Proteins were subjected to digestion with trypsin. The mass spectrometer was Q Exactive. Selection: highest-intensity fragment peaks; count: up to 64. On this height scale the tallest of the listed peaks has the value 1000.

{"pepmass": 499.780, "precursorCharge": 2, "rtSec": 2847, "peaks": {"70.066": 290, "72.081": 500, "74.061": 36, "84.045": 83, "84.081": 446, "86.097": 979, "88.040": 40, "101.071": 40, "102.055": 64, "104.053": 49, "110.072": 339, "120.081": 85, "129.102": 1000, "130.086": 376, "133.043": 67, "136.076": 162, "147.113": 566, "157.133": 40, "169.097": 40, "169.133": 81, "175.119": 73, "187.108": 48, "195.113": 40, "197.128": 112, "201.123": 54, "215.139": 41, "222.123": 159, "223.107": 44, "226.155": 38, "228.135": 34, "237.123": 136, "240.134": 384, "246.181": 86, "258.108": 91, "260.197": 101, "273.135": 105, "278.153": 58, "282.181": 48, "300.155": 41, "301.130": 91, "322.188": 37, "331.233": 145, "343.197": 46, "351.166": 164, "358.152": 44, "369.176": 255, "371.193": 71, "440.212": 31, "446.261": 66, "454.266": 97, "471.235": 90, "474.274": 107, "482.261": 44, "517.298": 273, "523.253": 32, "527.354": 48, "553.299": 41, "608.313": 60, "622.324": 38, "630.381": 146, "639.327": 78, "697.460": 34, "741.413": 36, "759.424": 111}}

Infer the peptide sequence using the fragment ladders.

The precursor m/z of 499.780 at charge 2+ translates to a neutral mass of 997.545 Da.

y series from the C-terminal end, starting value H2O + H+ (19.018):
y1 147.113: +128.095 = K
y2 260.197: +113.084 = L/I
y3 331.233: +71.036 = A
y4 446.261: +115.028 = D
y5 517.298: +71.037 = A
y6 630.381: +113.083 = L/I
y7 759.424: +129.043 = E
Delta (MH+ - last y): 239.13 = an unassigned stretch

With a proton (1.007) as the starting point, the b ladder from the N-terminus reads:
b? 240.134: +239.127 = an unassigned stretch
b? 369.176: +129.042 = E
b? 482.261: +113.085 = L/I
b? 553.299: +71.038 = A

From these steps alone: {239.127}ELADALK. Read L as L or I.

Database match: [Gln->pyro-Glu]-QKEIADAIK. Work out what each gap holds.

[Gln->pyro-Glu]-QK accounts for the 239.127 gap (calc. 239.127).
Whole peptide: calculated 997.544 Da, measured 997.545.

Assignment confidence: 0.99
Assigned peaks:
147.11	y(1)
260.20	y(2)
331.23	y(3)
446.26	y(4)
517.30	y(5)
630.38	y(6)
759.42	y(7)
240.13	b(2)
369.18	b(3)
482.26	b(4)
553.30	b(5)
129.10	y(1)-H2O
130.09	y(1)-NH3
741.41	y(7)-H2O
222.12	b(2)-H2O
223.11	b(2)-NH3
351.17	b(3)-H2O
84.05	a(1)
454.27	a(4)
258.11	internal ADA
300.16	internal IAD
371.19	internal IADA
84.08	imm K-NH3
86.10	imm L/I
88.04	imm D
101.07	imm Q
102.06	imm E
Probable second peptide in the scan: HYGIPAIVK, 2+, precursor 499.30. Ions: y(2) 246.18, b(2) 301.13, b(3) 358.15, b(4) 471.24, y(5) 527.35, b(6) 639.33, y(7) 697.46